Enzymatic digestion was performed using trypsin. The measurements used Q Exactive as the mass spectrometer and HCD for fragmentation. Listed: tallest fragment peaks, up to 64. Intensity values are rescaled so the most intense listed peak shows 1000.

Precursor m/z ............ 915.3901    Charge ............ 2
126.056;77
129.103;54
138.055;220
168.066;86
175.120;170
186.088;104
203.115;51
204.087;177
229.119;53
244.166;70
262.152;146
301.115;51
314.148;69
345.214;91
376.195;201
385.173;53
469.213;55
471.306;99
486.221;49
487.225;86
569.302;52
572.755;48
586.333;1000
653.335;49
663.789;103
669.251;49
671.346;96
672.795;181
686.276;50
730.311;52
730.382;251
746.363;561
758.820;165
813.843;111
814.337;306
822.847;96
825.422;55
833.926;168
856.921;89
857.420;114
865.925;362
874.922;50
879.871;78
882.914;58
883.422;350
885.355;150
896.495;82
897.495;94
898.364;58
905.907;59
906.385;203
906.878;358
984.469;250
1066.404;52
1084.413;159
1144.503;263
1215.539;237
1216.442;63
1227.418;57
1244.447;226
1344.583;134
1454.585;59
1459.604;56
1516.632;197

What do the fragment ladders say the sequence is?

The precursor appears at m/z 915.3901 with charge 2+; its neutral mass is 1828.766 Da.

The y series is read from the C-terminus and starts from water plus a proton (19.018):
y1 175.120: +156.102 = R
y2 262.152: +87.032 = S
y3 376.195: +114.043 = N
y5 586.333: +210.138 = a gap consistent with L/I + P
y6 746.363: +160.030 = C(+57.02)
y7 883.422: +137.059 = H
y8 984.469: +101.047 = T
y9 1144.503: +160.034 = C(+57.02)
y10 1215.539: +71.036 = A
y11 1344.583: +129.044 = E
y12 1459.604: +115.021 = D
y13 1516.632: +57.028 = G
Whole peptide (MH+) minus the last y ion: 313.14 = a gap, not read here

b fragments, read from the N-terminus, starting with one proton (1.007):
b2 186.088: +185.081 = a gap consistent with A + N, or G + Q
b3 314.148: +128.060 = Q
b 686.276: +372.128 = a gap, not read here
b 1084.413: +398.137 = a gap, not read here
b 1244.447: +160.034 = C(+57.02)
b 1454.585: +210.138 = a gap consistent with L/I + P
Delta (MH+ - H2O - last b): 357.18 = a gap, not read here

So far the sequence reads [gap 185.081]QGDEAC(+57.02)THC(+57.02)[gap 210.138]NSR, with masses in place of the unread parts.

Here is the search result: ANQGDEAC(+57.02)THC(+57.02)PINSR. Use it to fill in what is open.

185.081: AN, 185.080 by calculation
210.138: PI, 210.137 by calculation
Whole peptide: calculated 1828.758 Da, measured 1828.766.

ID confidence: high, 99%
Peak annotations: 175.120 y1 | 262.152 y2 | 376.195 y3 | 586.333 y5 | 746.363 y6 | 883.422 y7 | 984.469 y8 | 1144.503 y9 | 572.755 y9 2+ | 1215.539 y10 | 1344.583 y11 | 672.795 y11 2+ | 1459.604 y12 | 730.311 y12 2+ | 1516.632 y13 | 758.820 y13 2+ | 822.847 y14 2+ | 879.871 y15 2+ | 186.088 b2 | 314.148 b3 | 686.276 b7 | 1084.413 b10 | 1244.447 b11 | 1454.585 b13 | 569.302 y5-NH3 | 663.789 y11-H2O 2+ | 813.843 y14-H2O 2+ | 814.337 y14-NH3 2+ | 669.251 b7-NH3 | 1066.404 b10-H2O | 1227.418 b11-NH3 | 906.385 prec-H2O 2+ | 906.878 prec-NH3 2+ | 301.115 internal QGD